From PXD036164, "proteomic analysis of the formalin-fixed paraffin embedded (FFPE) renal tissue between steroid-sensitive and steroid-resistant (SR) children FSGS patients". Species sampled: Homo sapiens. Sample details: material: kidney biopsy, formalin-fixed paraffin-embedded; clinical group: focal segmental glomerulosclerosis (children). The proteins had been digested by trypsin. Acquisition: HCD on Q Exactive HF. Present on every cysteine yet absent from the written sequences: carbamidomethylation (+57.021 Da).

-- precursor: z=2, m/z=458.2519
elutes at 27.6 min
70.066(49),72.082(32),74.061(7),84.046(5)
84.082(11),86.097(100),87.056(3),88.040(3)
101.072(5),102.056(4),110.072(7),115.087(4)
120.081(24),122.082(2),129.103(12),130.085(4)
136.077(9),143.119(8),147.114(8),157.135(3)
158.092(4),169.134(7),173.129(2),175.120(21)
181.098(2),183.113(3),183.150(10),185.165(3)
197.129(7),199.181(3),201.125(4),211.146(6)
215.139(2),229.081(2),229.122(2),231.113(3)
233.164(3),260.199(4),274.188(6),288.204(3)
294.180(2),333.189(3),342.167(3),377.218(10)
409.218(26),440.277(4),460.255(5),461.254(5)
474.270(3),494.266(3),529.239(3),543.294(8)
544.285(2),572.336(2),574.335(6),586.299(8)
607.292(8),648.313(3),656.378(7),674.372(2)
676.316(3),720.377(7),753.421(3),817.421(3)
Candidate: [Formyl]-EALLQASR
P(correct): 0.40
Could also be: another sequence or form, probability 0.60
Ion assignments:
immonium L/I: 86.097
y1: 175.120
y5: 574.335
y4: 461.254
immonium Q: 101.072
immonium E-H2O: 84.046
immonium E: 102.056
y1-NH3: 158.092
b3: 342.167
y3: 333.189
b2: 229.081